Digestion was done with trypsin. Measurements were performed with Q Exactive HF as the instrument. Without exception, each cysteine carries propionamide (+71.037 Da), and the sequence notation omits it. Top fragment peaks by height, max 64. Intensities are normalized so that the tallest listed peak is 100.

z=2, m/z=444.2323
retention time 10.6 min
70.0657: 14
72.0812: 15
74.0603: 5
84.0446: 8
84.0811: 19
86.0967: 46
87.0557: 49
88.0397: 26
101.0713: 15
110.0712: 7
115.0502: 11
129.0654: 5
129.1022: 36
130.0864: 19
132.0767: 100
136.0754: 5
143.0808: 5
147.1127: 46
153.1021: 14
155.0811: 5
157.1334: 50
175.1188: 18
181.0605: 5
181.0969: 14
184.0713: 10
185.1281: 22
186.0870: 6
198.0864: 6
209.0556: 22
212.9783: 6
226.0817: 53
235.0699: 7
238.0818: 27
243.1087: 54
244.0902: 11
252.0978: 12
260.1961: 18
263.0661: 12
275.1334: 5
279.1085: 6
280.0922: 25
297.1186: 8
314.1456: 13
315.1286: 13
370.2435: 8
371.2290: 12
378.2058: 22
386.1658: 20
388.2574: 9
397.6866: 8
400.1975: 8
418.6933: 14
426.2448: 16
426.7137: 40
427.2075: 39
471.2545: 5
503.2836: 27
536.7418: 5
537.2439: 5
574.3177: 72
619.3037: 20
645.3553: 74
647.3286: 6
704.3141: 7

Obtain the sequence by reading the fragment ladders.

The precursor, m/z 444.2323 with charge state 2+, has neutral mass 886.450 Da.

y ions read from the C-terminal end; the starting point is water plus a proton (19.018):
y1 147.1127: +128.0949 = K
y2 260.1961: +113.0834 = L/I
y3 388.2574: +128.0613 = Q
y4 503.2836: +115.0262 = D
y5 574.3177: +71.0341 = A
y6 645.3553: +71.0376 = A
Intact peptide (MH+) less the final y ion: 242.10 = tentatively N + Q, order unknown

b-ion ladder, read starting at the N-terminus, from a single proton (1.007):
b2 243.1087: +242.1014 = tentatively N + Q, order unknown
b3 314.1456: +71.0369 = A

Result: {242.1014}AADQLK, incomplete where a mass is shown. Leu and Ile weigh the same, so both are written L.

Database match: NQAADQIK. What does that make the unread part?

The gap of 242.1014 is NQ, calculated 242.102.
The whole peptide comes to 886.451 Da, against 886.450 measured.

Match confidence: 99%
Ions assigned: 84.0446 [Q-NH3 immonium]; 84.0811 [K-NH3 immonium]; 86.0967 [L/I immonium]; 87.0557 [a1]; 88.0397 [D immonium]; 101.0713 [Q immonium]; 129.1022 [y1-H2O]; 130.0864 [y1-NH3]; 143.0808 [internal AA]; 147.1127 [y1]; 226.0817 [b2-NH3]; 243.1087 [b2]; 244.0902 [internal DQ]; 260.1961 [y2]; 297.1186 [b3-NH3]; 314.1456 [b3]; 315.1286 [internal ADQ]; 370.2435 [y3-H2O]; 371.2290 [y3-NH3]; 378.2058 [y7-H2O^2]; 386.1658 [internal QAAD]; 388.2574 [y3]; 503.2836 [y4]; 574.3177 [y5]; 645.3553 [y6]